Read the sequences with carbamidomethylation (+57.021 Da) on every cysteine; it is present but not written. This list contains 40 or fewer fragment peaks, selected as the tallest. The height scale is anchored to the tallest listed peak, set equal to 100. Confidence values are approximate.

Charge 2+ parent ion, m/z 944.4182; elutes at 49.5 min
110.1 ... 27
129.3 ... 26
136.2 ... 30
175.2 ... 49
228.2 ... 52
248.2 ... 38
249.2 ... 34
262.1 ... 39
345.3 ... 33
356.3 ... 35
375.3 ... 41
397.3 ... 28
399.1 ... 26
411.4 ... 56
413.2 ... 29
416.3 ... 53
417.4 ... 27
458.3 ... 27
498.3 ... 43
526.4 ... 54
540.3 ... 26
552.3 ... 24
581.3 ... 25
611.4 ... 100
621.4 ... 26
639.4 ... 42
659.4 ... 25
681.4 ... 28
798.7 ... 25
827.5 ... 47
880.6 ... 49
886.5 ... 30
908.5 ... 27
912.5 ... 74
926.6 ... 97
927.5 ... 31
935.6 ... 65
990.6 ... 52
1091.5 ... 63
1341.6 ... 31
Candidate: INM[Oxidation]TASYTYTDAEYTK
Certainty: almost certain
PTMs: oxidation on M3
Calculated mass: 1886.8244 Da
Explained intensity: 40%
Bond coverage: 10 of 15
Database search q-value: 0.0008
Neutral mass: 1886.822 Da
Specificity: one end was not made by the enzyme
Order not shown by the fragments: I1-N2, T4-A5, S6-Y7, T10-D11, T15-K16
Explained peaks: 248.2 = y2; 411.4 = y3; 540.3 = y4; 611.4 = y5; 827.5 = y7; 990.6 = y8; 1091.5 = y9; 1341.6 = y11; 228.2 = b2; 375.3 = b3; 129.3 = y1-H2O; 458.3 = b4-H2O; 935.6 = precursor-H2O++; 136.2 = immonium Y

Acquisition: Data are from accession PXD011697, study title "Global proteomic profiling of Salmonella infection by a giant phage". Recorded for this sample: organism: Salmonella enterica serovar Typhimurium; material: cells; medium: M9CA medium with glucose. Digestion of the proteins employed trypsin. Which instrument? Orbitrap Fusion Lumos. The fragment scans are low resolution (about ±0.5 m/z).